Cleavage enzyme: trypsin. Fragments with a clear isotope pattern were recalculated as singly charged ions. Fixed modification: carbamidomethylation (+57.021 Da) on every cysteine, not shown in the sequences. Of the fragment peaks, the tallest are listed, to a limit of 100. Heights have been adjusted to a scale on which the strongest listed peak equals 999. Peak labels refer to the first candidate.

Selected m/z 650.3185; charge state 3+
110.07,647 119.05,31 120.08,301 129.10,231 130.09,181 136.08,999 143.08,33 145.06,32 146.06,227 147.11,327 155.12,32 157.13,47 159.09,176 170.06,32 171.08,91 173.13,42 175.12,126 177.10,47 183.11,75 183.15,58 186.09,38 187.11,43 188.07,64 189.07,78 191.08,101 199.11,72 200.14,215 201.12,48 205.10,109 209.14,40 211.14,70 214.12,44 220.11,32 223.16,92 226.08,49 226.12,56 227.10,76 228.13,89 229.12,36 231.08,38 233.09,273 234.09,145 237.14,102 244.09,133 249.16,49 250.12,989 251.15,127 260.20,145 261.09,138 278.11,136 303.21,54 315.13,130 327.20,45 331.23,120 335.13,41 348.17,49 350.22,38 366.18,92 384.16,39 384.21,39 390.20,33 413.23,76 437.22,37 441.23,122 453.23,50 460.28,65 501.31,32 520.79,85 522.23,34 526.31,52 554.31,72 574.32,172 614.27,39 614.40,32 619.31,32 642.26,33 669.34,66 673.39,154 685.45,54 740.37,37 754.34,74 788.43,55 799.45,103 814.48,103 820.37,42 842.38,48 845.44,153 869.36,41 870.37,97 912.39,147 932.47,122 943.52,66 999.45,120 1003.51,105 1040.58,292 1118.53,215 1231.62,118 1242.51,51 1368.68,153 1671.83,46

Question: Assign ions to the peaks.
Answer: 147.11 -> y1, 260.20 -> y2, 331.23 -> y3, 460.28 -> y4, 574.32 -> y5, 673.39 -> y6, 845.44 -> y8, 932.47 -> y9, 1003.51 -> y10, 1118.53 -> y11, 1231.62 -> y12, 1368.68 -> y13, 1671.83 -> y16, 278.11 -> b2, 335.13 -> b3, 129.10 -> y1-H2O, 130.09 -> y1-NH3, 261.09 -> b2-NH3, 250.12 -> a2, 145.06 -> int(SG), 177.10 -> int(GF-CO), 201.12 -> int(LD-CO), 205.10 -> int(GF), 209.14 -> int(VH-CO), 214.12 -> int(VN), 223.16 -> int(HL-CO), 226.08 -> int(NE-H2O), 229.12 -> int(LD), 237.14 -> int(VH), 244.09 -> int(NE), 251.15 -> int(HL), 315.13 -> int(NEA), 350.22 -> int(VHL), 366.18 -> int(HLD), 437.22 -> int(HLDA), 441.23 -> int(GFVH), 110.07 -> imm(H), 120.08 -> imm(F), 136.08 -> imm(Y)

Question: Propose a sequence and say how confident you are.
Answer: NYGFVHLDASGDVNEAIK (near certain)

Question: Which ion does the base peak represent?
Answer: The ion imm(Y) accounts for m/z 136.08: the immonium ion of tyrosine.

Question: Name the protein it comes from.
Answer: RNA-binding protein lark isoform X1 (LOC118271581, A0A2H1VW38, Spodoptera frugiperda), residues 120 to 137 (shared; other genes: 1).

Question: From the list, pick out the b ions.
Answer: b2 and b3.